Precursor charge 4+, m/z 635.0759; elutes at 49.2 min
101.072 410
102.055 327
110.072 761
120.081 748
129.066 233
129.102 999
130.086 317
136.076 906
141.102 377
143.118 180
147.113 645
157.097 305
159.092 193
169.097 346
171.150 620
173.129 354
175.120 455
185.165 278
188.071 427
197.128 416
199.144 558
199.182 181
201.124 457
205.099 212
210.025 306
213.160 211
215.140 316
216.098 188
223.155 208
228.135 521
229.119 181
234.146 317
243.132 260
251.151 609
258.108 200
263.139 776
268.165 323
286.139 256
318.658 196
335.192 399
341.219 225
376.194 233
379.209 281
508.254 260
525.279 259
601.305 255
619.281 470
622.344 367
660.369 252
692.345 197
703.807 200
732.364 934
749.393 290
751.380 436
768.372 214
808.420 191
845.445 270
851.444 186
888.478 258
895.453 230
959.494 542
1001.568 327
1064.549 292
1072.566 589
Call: LHQEQLSSLTQAHEEALSSLTSK
Probability: 99%
PTMs: none
Formula: C107H177N31O40
Calculated monoisotopic mass: 2536.2769 Da
Precursor error: -1.0 ppm
Share of listed intensity explained: 39%
Observed mass: 2536.274 Da
Order taken from the database: L1-H2, S8-L9, T10-A12, E14-L17, S18-L20
Fragment ions:
101.072 410 immonium Q
102.055 327 immonium E
110.072 761 immonium H
120.081 748 none
129.066 233 none
129.102 999 y1-18
130.086 317 y1-17
136.076 906 none
141.102 377 none
143.118 180 none
147.113 645 y1
157.097 305 none
159.092 193 y3-18^2
169.097 346 none
171.150 620 none
173.129 354 none
175.120 455 none
185.165 278 none
188.071 427 none
197.128 416 none
199.144 558 none
199.182 181 none
201.124 457 none
205.099 212 none
210.025 306 none
213.160 211 none
215.140 316 none
216.098 188 none
223.155 208 a2
228.135 521 none
229.119 181 none
234.146 317 y2
243.132 260 none
251.151 609 b2
258.108 200 none
263.139 776 none
268.165 323 none
286.139 256 none
318.658 196 b5^2
335.192 399 y3
341.219 225 none
376.194 233 none
379.209 281 b3
508.254 260 b4
525.279 259 none
601.305 255 y11^2
619.281 470 b5-17
622.344 367 y6
660.369 252 none
692.345 197 y13-17^2
703.807 200 none
732.364 934 b6-17
749.393 290 b6
751.380 436 y14^2
768.372 214 none
808.420 191 none
845.445 270 none
851.444 186 y16^2
888.478 258 none
895.453 230 none
959.494 542 none
1001.568 327 none
1064.549 292 y10
1072.566 589 none

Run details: Taxonomy: Homo sapiens. Recorded for this sample: material: purified centrosomes; extract: centrosome fraction; method: nanoLC-MS/MS, Q Exactive. The digesting enzyme was trypsin. Note that fragmentation was by HCD.